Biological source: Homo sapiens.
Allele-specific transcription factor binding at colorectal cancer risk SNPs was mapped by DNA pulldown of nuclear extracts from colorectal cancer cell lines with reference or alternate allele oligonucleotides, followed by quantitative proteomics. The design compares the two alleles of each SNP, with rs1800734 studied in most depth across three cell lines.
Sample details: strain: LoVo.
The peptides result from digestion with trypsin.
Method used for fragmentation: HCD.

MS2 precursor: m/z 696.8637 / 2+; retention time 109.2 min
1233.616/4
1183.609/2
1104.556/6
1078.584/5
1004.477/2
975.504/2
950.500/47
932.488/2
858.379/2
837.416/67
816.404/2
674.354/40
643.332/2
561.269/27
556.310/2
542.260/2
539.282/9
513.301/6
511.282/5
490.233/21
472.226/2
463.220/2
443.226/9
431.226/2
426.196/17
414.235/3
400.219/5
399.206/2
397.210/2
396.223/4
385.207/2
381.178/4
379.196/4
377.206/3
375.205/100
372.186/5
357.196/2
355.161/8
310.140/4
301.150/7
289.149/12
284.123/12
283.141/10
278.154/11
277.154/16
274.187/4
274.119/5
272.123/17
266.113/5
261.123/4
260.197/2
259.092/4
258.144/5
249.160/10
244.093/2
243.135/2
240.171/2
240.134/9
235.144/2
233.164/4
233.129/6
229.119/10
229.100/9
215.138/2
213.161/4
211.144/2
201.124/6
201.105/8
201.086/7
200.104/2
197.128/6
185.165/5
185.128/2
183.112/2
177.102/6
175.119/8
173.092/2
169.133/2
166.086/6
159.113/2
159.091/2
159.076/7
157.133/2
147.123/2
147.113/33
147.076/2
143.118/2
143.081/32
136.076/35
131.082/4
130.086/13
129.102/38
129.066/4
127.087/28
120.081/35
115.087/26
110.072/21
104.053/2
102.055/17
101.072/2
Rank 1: AAEK[Carbamyl]LYLADPMK
Est. probability: 95%
Formula: C62H101N15O19S
Share of listed intensity explained: 69%
Backbone bonds with an ion: 10 of 11
Protein match: Signal recognition particle 9 kDa protein (SRP9, P49458)
Residues: 13-24
What each peak is:
immonium E 102.055
immonium M 104.053
a2 115.087
y1-H2O 129.102
y1-NH3 130.086
immonium Y 136.076
b2 143.081
y1 147.113
internal-LA-CO 157.133
internal-AE-CO 173.092
internal-LA 185.128
internal-AE 201.086
internal-PM-CO 201.105
internal-PM 229.100
internal-LY-CO 249.160
y2-NH3 261.123
b3 272.123
internal-LY 277.154
y2 278.154
internal-EK[Carbamyl]-H2O 283.141
internal-ADP 284.123
internal-EK[Carbamyl] 301.150
y3-H2O 357.196
internal-AEK[Carbamyl] 372.186
y3 375.205
internal-EK[Carbamyl]L-H2O 396.223
internal-LADP 397.210
internal-EK[Carbamyl]L 414.235
b4-NH3 426.196
b4 443.226
internal-YLAD 463.220
y4-H2O 472.226
y4 490.233
b5-NH3 539.282
b5 556.310
y5 561.269
y6 674.354
y7 837.416
y8-H2O 932.488
y8 950.500
y10-NH3 1233.616